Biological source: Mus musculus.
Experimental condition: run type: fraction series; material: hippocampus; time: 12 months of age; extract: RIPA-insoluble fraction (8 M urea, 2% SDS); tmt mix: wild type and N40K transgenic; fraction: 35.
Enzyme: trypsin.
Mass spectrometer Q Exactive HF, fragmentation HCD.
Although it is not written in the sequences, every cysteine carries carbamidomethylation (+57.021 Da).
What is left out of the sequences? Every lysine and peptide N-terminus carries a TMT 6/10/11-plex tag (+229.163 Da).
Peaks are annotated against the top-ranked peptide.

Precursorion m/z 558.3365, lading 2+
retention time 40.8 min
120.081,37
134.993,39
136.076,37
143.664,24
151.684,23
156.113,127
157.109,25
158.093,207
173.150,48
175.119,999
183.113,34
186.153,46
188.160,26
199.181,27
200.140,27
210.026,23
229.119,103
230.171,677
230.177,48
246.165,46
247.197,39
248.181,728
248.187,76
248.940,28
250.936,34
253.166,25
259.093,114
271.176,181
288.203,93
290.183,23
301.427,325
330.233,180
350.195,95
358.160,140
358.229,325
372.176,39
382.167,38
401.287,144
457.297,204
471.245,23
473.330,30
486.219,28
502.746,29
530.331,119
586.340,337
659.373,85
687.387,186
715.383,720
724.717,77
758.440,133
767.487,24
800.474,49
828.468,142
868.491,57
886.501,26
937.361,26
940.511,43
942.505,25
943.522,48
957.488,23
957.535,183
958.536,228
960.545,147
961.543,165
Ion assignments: {"y1": 175.12, "b4": 715.38, "cleaved tag": 230.17, "b3": 586.34, "b1": 358.23, "y1-NH3": 158.09, "b2": 457.30, "a4": 687.39, "y2-NH3": 271.18, "a1": 330.23, "y3": 401.29, "b5": 828.47, "internal-VEE": 358.16, "y6": 758.44, "y4": 530.33, "internal-EE": 259.09, "internal-VE": 229.12, "y2": 288.20, "y5": 659.37, "a5": 800.47, "internal-EEI": 372.18, "y1-H2O": 157.11, "internal-VEEI": 471.25}
Peptide: QVEEILR
Chance of being right: 99%
Mods: only the fixed ones | Theoretical neutral mass: 1114.6549 Da | Matched intensity: 62% | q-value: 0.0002 | Taxon: Mus musculus | Precursor neutral mass: 1114.658 Da | Residues the ladder does not order: none